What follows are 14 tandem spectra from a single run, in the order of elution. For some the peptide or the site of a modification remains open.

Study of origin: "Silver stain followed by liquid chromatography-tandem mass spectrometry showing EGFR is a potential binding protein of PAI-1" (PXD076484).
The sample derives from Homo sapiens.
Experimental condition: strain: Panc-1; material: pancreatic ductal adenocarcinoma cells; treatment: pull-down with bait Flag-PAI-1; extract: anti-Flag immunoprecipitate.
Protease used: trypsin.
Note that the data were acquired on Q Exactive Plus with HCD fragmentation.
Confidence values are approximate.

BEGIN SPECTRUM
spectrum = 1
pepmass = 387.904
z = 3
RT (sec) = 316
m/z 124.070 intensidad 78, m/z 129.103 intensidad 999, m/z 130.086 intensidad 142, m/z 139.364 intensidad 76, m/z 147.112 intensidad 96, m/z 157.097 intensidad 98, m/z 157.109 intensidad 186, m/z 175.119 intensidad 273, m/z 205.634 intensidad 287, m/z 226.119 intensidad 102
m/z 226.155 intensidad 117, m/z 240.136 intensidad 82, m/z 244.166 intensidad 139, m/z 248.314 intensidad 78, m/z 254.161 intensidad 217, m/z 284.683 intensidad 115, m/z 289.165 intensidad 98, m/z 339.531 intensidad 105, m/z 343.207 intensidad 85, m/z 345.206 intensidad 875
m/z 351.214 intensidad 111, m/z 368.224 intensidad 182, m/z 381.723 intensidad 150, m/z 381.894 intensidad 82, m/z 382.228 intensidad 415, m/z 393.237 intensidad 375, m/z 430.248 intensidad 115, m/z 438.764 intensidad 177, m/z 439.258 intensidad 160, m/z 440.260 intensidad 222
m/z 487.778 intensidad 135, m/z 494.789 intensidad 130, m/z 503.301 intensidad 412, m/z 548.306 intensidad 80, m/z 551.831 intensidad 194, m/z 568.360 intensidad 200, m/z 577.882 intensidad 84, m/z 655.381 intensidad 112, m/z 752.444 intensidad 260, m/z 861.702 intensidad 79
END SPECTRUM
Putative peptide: RPRPSPARPK - very high, 99%
Modified residues: none | Explained intensity: 56%
Peak annotations: 147.11 [y(1)] | 244.17 [y(2)] | 568.36 [y(5)] | 284.68 [y(5)++] | 655.38 [y(6)] | 752.44 [y(7)] | 503.30 [y(9)++] | 254.16 [b(2)] | 205.63 [b(3)++] | 381.72 [b(7)++] | 129.10 [y(1)-H2O] | 130.09 [y(1)-NH3] | 226.16 [y(2)-H2O] | 494.79 [y(9)-NH3++] | 393.24 [b(3)-NH3] | 289.17 [b(5)-NH3++] | 381.89 [precursor-H2O+++] | 382.23 [precursor-NH3+++] | 351.21 [int. PRP]

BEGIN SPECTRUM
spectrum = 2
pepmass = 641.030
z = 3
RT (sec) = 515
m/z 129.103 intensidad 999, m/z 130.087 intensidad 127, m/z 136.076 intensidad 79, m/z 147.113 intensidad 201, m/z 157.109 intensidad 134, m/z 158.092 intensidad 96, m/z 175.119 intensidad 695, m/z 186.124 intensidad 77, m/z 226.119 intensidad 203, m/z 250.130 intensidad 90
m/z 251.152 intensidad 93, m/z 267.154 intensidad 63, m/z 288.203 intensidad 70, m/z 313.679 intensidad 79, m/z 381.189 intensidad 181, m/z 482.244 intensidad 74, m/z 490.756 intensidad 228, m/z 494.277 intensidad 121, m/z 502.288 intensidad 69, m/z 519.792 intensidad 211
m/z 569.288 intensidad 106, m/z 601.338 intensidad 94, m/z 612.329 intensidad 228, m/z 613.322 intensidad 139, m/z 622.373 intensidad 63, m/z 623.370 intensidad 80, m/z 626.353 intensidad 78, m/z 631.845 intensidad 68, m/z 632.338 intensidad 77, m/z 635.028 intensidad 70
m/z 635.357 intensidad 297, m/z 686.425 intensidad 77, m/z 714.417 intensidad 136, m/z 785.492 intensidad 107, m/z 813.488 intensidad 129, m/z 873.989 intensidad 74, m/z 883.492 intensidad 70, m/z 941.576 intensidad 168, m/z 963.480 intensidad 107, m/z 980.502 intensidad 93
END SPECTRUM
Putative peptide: RTEITIVKPQESAHRR - high, 90%
Modified residues: none | Explained intensity: 44%
Peak annotations: 175.12 [y(1)] | 626.35 [y(5)] | 313.68 [y(5)++] | 980.50 [y(8)] | 490.76 [y(8)++] | 601.34 [b(5)] | 714.42 [b(6)] | 813.49 [b(7)] | 941.58 [b(8)] | 873.99 [b(15)++] | 157.11 [y(1)-H2O] | 158.09 [y(1)-NH3] | 963.48 [y(8)-NH3] | 482.24 [y(8)-NH3++] | 686.43 [a(6)] | 785.49 [a(7)] | 635.03 [precursor-H2O+++] | 635.36 [precursor-NH3+++]

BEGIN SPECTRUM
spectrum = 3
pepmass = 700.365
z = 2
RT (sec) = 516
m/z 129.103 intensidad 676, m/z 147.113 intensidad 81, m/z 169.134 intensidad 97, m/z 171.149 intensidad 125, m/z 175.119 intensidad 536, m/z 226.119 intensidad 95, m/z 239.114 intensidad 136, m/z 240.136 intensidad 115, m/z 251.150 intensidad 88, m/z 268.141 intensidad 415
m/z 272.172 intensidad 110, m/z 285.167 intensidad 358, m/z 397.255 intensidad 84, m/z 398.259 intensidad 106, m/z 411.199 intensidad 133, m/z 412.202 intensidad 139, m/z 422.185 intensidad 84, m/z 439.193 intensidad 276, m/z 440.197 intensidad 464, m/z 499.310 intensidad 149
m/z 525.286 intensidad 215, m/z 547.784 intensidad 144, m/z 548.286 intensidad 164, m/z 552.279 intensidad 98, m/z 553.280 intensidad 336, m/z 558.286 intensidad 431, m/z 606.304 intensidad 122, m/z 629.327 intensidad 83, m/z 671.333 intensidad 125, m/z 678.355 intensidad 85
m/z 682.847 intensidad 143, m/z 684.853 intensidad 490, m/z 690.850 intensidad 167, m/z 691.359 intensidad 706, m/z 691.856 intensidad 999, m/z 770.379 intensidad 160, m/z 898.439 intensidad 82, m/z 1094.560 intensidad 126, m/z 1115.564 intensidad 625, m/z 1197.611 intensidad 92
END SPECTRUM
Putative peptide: QRPGQQVATC[+57.0215]VR - high, 90%
Modified residues: carbamidomethylation on C10 | Explained intensity: 45%
Peak annotations: 175.12 [y(1)] | 606.30 [y(5)] | 1115.56 [y(10)] | 558.29 [y(10)++] | 285.17 [b(2)] | 268.14 [b(2)-NH3] | 691.36 [precursor-H2O++] | 691.86 [precursor-NH3++] | 411.20 [int. PGQQ]

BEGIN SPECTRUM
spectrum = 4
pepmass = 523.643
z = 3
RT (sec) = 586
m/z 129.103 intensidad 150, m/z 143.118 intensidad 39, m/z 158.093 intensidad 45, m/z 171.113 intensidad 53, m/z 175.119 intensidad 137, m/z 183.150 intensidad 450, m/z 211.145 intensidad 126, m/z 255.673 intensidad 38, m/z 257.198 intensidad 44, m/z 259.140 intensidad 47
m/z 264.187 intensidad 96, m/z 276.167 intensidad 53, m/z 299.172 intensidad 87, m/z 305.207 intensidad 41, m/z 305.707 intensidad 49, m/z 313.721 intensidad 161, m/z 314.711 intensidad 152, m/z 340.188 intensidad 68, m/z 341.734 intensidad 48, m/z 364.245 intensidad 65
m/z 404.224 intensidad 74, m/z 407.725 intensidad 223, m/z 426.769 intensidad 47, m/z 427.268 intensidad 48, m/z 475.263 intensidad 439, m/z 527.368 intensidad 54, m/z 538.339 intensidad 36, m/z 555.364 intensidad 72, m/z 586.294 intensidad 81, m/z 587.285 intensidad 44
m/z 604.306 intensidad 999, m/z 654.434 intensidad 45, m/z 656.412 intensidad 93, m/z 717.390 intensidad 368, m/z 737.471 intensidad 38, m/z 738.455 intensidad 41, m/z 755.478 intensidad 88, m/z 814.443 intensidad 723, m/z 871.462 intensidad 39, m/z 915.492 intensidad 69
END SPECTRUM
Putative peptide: KKQGIVTPIEAQTR - very high, 99%
Modified residues: none | Explained intensity: 86%
Peak annotations: 175.12 [y(1)] | 276.17 [y(2)] | 404.22 [y(3)] | 475.26 [y(4)] | 604.31 [y(5)] | 717.39 [y(6)] | 814.44 [y(7)] | 407.73 [y(7)++] | 915.49 [y(8)] | 257.20 [b(2)] | 129.10 [b(2)++] | 555.36 [b(5)] | 654.43 [b(6)] | 755.48 [b(7)] | 426.77 [b(8)++] | 158.09 [y(1)-NH3] | 259.14 [y(2)-NH3] | 586.29 [y(5)-H2O] | 587.29 [y(5)-NH3] | 538.34 [b(5)-NH3] | 737.47 [b(7)-H2O] | 738.46 [b(7)-NH3] | 527.37 [a(5)] | 143.12 [int. GI-CO] | 171.11 [int. GI] | 183.15 [int. PI-CO] | 211.15 [int. PI] | 299.17 [int. QGI] | 340.19 [int. PIE] | 427.27 [int. KQGI]

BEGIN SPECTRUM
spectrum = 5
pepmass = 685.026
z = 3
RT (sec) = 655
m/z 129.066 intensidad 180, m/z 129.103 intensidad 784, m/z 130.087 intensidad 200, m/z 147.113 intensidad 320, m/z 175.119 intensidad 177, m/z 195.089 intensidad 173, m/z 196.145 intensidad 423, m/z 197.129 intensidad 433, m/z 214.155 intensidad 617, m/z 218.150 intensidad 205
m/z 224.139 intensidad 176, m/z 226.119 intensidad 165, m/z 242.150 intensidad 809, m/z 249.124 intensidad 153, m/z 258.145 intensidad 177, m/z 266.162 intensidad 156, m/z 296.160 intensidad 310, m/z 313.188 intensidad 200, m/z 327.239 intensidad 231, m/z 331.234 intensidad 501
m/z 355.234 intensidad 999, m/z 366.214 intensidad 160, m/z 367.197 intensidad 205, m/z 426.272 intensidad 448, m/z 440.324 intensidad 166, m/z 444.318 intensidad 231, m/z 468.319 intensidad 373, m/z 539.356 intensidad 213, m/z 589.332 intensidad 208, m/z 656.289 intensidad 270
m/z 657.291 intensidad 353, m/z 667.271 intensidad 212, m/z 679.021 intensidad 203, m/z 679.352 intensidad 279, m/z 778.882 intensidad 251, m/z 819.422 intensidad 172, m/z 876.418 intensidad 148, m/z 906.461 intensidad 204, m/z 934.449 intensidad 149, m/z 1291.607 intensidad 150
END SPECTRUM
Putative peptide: QIAAIHKDLEDTEANKEK - high, 90%
Modified residues: none | Explained intensity: 49%
Peak annotations: 147.11 [y(1)] | 589.33 [y(5)] | 819.42 [y(7)] | 934.45 [y(8)] | 1291.61 [y(11)] | 778.88 [y(13)++] | 906.46 [y(16)++] | 242.15 [b(2)] | 313.19 [b(3)] | 129.10 [y(1)-H2O] | 130.09 [y(1)-NH3] | 258.15 [y(2)-H2O] | 224.14 [b(2)-H2O] | 296.16 [b(3)-NH3] | 366.21 [b(4)-H2O] | 367.20 [b(4)-NH3] | 214.16 [a(2)] | 679.02 [precursor-H2O+++] | 679.35 [precursor-NH3+++] | 266.16 [int. HK]

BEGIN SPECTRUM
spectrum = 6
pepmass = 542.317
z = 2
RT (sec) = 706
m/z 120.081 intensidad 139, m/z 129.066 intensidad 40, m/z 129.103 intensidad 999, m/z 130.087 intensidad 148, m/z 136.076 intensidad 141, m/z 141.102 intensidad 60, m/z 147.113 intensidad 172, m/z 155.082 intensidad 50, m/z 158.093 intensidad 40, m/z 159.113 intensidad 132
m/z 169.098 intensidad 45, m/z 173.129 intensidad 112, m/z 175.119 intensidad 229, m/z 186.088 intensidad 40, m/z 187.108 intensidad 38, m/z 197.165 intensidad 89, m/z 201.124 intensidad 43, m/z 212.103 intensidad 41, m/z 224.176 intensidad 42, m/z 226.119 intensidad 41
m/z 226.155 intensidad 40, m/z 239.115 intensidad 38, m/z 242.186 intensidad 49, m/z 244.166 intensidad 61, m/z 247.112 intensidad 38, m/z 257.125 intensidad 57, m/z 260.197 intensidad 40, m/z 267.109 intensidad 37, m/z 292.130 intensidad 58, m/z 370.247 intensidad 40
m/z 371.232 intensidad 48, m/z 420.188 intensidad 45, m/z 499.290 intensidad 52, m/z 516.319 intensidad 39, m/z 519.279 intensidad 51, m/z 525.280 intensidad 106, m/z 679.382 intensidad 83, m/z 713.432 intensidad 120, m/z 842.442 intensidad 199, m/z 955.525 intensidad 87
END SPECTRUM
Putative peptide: KLYYQQLK - very high, 99%
Modified residues: none | Explained intensity: 56%
Peak annotations: 147.11 [y(1)] | 260.20 [y(2)] | 516.32 [y(4)] | 679.38 [y(5)] | 842.44 [y(6)] | 955.53 [y(7)] | 242.19 [b(2)] | 129.10 [y(1)-H2O] | 130.09 [y(1)-NH3] | 370.25 [y(3)-H2O] | 371.23 [y(3)-NH3] | 499.29 [y(4)-NH3] | 224.18 [b(2)-H2O] | 420.19 [int. YQQ] | 136.08 [Imm-Y]

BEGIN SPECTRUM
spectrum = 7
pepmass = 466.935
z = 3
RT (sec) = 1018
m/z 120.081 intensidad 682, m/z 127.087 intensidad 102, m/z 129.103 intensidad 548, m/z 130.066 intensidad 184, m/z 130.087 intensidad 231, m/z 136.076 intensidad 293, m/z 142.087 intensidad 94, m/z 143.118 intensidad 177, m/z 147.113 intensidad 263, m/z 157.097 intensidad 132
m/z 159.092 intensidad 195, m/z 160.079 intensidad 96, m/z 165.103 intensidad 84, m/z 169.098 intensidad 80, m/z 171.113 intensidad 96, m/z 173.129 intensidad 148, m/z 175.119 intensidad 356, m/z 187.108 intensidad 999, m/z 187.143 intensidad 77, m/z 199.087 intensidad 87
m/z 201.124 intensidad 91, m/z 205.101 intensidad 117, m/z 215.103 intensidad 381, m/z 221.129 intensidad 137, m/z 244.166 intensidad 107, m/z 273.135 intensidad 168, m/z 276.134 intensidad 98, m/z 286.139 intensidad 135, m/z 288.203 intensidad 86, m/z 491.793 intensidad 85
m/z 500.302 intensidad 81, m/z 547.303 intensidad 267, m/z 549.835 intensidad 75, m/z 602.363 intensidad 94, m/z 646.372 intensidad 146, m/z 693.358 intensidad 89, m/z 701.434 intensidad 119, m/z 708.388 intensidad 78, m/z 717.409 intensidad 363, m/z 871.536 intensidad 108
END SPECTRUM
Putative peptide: NWVQTLRPVSAK - high, 90%
Modified residues: none | Explained intensity: 24%
Peak annotations: 147.11 [y(1)] | 871.54 [y(8)] | 500.30 [y(9)++] | 549.84 [y(10)++] | 129.10 [y(1)-H2O] | 130.09 [y(1)-NH3] | 201.12 [y(2)-NH3] | 491.79 [y(9)-NH3++] | 273.14 [a(2)] | 159.09 [Imm-W]
Likely interfering peptide: DVAVMQLR (2+, m/z 466.26): 175.12 [y(1)] | 215.10 [b(2)] | 286.14 [b(3)] | 288.20 [y(2)] | 547.30 [y(4)] | 646.37 [y(5)] | 717.41 [y(6)]

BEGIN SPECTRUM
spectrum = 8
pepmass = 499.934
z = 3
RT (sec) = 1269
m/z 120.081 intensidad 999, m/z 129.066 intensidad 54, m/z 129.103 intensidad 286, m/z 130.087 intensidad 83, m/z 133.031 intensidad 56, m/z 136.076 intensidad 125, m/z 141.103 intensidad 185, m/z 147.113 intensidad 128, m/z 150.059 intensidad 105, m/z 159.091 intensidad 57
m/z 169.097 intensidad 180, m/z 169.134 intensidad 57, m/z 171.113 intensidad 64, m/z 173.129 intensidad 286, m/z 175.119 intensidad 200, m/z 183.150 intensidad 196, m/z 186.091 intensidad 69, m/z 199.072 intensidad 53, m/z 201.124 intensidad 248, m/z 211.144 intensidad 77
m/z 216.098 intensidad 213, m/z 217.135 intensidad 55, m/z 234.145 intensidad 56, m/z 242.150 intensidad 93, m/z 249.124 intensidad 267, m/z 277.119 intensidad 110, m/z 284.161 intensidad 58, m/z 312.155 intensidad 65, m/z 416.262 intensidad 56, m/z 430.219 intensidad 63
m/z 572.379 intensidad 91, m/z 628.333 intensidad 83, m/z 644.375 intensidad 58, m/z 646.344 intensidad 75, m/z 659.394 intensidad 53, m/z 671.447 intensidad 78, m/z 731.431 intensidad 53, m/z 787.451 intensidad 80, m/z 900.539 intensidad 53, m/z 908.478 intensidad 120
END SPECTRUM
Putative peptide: LLSSSASTFEQSIK - low, 60%
Peak annotations: 147.11 [y(1)] | 646.34 [b(7)] | 129.10 [y(1)-H2O] | 130.09 [y(1)-NH3] | 628.33 [b(7)-H2O] | 120.08 [Imm-F]

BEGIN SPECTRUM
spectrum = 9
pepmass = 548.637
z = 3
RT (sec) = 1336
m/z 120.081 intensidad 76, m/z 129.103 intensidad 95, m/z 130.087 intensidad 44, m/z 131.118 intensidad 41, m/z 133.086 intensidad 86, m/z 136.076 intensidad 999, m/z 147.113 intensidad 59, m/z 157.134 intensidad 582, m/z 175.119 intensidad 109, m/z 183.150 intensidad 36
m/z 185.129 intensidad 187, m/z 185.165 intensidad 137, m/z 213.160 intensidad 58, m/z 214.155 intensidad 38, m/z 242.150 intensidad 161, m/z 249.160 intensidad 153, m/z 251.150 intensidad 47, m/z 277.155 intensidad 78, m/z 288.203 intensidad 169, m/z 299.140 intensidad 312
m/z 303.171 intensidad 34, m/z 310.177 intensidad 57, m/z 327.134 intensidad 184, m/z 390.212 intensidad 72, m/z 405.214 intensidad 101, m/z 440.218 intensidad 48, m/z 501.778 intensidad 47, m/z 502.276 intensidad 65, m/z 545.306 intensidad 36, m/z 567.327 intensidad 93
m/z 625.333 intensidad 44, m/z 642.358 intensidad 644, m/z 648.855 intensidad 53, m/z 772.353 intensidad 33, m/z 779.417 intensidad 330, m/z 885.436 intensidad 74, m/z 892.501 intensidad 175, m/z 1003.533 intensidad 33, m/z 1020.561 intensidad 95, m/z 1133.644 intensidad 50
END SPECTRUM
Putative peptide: ALYYLQIHPQELR - very high, 99%
Modified residues: none | Explained intensity: 84%
Peak annotations: 175.12 [y(1)] | 288.20 [y(2)] | 545.31 [y(4)] | 642.36 [y(5)] | 779.42 [y(6)] | 390.21 [y(6)++] | 892.50 [y(7)] | 1020.56 [y(8)] | 1133.64 [y(9)] | 567.33 [y(9)++] | 648.86 [y(10)++] | 185.13 [b(2)] | 501.78 [b(8)++] | 625.33 [y(5)-NH3] | 1003.53 [y(8)-NH3] | 157.13 [a(2)] | 214.16 [int. LQ-CO] | 242.15 [int. LQ] | 249.16 [int. LY-CO] | 251.15 [int. IH] | 277.16 [int. LY] | 299.14 [int. YY-CO] | 327.13 [int. YY] | 405.21 [int. YLQ] | 440.22 [int. LYY] | 136.08 [Imm-Y]

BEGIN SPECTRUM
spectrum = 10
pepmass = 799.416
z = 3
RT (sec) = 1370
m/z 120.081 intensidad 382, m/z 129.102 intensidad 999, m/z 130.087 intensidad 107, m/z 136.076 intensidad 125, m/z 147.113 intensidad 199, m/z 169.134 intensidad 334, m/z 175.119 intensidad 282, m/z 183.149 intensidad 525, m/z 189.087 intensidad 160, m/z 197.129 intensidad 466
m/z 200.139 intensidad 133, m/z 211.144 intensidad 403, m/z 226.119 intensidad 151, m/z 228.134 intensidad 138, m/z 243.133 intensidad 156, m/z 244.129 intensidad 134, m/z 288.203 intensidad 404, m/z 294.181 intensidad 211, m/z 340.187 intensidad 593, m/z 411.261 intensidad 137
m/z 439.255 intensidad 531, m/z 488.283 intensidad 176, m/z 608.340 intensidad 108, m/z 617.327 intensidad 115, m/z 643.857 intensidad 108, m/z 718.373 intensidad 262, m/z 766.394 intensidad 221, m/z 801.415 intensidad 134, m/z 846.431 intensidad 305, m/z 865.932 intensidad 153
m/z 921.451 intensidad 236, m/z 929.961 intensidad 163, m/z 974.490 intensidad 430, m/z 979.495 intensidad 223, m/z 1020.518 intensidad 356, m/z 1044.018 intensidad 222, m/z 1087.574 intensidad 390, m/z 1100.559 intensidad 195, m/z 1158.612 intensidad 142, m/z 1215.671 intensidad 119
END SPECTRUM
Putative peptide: VPLEVQEADEAKLQQTEAELR - very high, 99%
Modified residues: none | Explained intensity: 72%
Peak annotations: 175.12 [y(1)] | 288.20 [y(2)] | 488.28 [y(4)] | 617.33 [y(5)] | 718.37 [y(6)] | 846.43 [y(7)] | 974.49 [y(8)] | 1087.57 [y(9)] | 1215.67 [y(10)] | 608.34 [y(10)++] | 643.86 [y(11)++] | 801.42 [y(14)++] | 865.93 [y(15)++] | 929.96 [y(16)++] | 979.50 [y(17)++] | 1044.02 [y(18)++] | 1100.56 [y(19)++] | 766.39 [y(20)+++] | 197.13 [b(2)] | 439.26 [b(4)] | 921.45 [y(16)-NH3++] | 169.13 [a(2)] | 411.26 [a(4)] | 183.15 [int. PL-CO] | 200.14 [int. AK] | 211.14 [int. PL] | 228.13 [int. VQ] | 243.13 [int. LE] | 340.19 [int. PLE]

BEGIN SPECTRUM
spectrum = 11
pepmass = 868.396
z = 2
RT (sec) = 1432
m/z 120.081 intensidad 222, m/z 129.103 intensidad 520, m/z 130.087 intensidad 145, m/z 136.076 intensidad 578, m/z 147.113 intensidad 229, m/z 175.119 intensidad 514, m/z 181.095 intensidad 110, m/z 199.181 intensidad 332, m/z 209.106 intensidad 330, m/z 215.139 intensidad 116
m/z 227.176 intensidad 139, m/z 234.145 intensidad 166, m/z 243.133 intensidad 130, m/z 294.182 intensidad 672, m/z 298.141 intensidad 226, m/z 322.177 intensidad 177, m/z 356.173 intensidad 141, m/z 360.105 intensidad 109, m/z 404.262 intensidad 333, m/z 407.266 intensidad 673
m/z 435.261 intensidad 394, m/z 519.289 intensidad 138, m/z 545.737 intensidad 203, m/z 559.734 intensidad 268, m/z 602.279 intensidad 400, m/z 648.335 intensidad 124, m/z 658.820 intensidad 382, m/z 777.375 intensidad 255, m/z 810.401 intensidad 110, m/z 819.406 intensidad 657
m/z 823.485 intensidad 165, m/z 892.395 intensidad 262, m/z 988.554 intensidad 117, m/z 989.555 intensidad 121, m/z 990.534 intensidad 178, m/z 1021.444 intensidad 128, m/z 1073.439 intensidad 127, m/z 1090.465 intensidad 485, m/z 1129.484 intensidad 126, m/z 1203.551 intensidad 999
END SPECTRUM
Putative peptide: DSLYKDAMQYASESK - low, 60%
Peak annotations: 147.11 [y(1)] | 234.15 [y(2)] | 1129.48 [y(10)] | 129.10 [y(1)-H2O] | 130.09 [y(1)-NH3] | 298.14 [b(3)-H2O] | 136.08 [Imm-Y]

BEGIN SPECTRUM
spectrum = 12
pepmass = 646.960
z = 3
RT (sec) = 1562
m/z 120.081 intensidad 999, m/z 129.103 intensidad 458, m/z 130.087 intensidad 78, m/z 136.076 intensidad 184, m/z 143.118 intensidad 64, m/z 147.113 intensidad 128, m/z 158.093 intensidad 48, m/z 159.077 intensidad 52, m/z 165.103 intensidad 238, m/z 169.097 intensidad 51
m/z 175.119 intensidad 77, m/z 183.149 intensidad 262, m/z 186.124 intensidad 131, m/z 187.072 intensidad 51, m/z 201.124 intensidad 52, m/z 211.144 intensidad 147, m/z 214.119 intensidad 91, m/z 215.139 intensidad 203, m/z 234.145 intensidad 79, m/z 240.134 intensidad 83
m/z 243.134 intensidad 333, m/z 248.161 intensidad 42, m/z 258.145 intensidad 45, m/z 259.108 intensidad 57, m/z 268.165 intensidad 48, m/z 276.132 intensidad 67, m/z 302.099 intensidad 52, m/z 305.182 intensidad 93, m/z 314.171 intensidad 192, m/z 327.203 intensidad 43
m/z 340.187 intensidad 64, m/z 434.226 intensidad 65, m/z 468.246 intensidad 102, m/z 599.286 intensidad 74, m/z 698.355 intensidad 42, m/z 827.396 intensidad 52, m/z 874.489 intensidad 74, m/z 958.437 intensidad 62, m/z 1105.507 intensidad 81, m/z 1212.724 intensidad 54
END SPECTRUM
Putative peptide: FQDADEKFMEVMYGTK - very high, 99%
Modified residues: none | Explained intensity: 55%
Peak annotations: 147.11 [y(1)] | 248.16 [y(2)] | 305.18 [y(3)] | 468.25 [y(4)] | 599.29 [y(5)] | 698.36 [y(6)] | 827.40 [y(7)] | 958.44 [y(8)] | 1105.51 [y(9)] | 276.13 [b(2)] | 129.10 [y(1)-H2O] | 130.09 [y(1)-NH3] | 259.11 [b(2)-NH3] | 159.08 [int. GT] | 187.07 [int. DA] | 240.13 [int. EK-H2O] | 258.15 [int. EK] | 302.10 [int. DAD] | 120.08 [Imm-F] | 136.08 [Imm-Y]

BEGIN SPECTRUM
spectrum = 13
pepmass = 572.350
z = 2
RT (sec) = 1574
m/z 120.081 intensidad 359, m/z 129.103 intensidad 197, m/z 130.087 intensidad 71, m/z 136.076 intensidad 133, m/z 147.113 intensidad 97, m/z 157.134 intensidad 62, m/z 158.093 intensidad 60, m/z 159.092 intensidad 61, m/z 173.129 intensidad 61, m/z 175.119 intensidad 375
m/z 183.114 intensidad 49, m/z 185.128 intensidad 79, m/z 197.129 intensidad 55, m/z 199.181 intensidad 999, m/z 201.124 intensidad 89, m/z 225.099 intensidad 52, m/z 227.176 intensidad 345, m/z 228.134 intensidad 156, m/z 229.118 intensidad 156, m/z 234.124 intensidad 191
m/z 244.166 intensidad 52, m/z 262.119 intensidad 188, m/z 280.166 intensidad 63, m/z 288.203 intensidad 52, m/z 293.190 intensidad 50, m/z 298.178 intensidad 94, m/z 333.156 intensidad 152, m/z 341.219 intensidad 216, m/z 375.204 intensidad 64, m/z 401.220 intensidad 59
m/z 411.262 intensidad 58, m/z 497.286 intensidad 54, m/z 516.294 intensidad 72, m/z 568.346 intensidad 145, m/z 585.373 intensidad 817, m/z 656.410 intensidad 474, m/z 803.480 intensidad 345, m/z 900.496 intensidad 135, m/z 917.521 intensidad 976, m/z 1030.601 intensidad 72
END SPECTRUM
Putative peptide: IINFAPSLLR - very high, 99%
Modified residues: none | Explained intensity: 85%
Peak annotations: 175.12 [y(1)] | 288.20 [y(2)] | 585.37 [y(5)] | 293.19 [y(5)++] | 656.41 [y(6)] | 803.48 [y(7)] | 917.52 [y(8)] | 1030.60 [y(9)] | 227.18 [b(2)] | 341.22 [b(3)] | 158.09 [y(1)-NH3] | 568.35 [y(5)-NH3] | 900.50 [y(8)-NH3] | 199.18 [a(2)] | 173.13 [int. SL-CO] | 183.11 [int. SL-H2O] | 201.12 [int. SL] | 228.13 [int. IN] | 234.12 [int. NF-CO] | 262.12 [int. NF] | 280.17 [int. PSL-H2O] | 298.18 [int. PSL] | 333.16 [int. NFA] | 375.20 [int. INF] | 411.26 [int. PSLL] | 120.08 [Imm-F]

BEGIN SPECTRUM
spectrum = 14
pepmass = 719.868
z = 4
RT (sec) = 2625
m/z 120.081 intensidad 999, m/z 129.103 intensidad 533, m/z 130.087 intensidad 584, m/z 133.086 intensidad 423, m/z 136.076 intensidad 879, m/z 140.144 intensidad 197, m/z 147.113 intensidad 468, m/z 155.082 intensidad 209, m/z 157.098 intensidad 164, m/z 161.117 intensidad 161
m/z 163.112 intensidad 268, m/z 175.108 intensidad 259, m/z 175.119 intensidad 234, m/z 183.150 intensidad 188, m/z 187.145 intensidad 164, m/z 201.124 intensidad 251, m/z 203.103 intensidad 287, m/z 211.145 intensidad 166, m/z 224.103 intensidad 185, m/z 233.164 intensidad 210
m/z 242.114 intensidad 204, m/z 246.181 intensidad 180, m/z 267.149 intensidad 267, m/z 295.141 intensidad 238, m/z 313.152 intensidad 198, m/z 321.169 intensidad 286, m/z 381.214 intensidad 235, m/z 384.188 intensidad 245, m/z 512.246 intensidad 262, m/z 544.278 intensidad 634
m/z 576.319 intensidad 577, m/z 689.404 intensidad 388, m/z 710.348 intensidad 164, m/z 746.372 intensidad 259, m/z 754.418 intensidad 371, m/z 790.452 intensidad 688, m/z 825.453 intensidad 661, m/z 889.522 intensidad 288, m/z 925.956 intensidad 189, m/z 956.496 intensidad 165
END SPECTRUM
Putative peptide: TTPPSVYPLAPGSAAQTNSM[+15.9949]VTLGC[+57.0215]LVK - high, 90%
Modified residues: oxidation on M20 and carbamidomethylation on C25 | Explained intensity: 55%
Peak annotations: 147.11 [y(1)] | 246.18 [y(2)] | 576.32 [y(5)] | 689.40 [y(6)] | 790.45 [y(7)] | 889.52 [y(8)] | 203.10 [b(2)] | 746.37 [b(7)] | 129.10 [y(1)-H2O] | 130.09 [y(1)-NH3] | 175.11 [a(2)] | 224.10 [int. PGS-H2O] | 242.11 [int. PGS] | 313.15 [int. APGS] | 381.21 [int. PPSV] | 384.19 [int. PGSAA] | 512.25 [int. PGSAAQ] | 544.28 [int. PPSVY] | 136.08 [Imm-Y]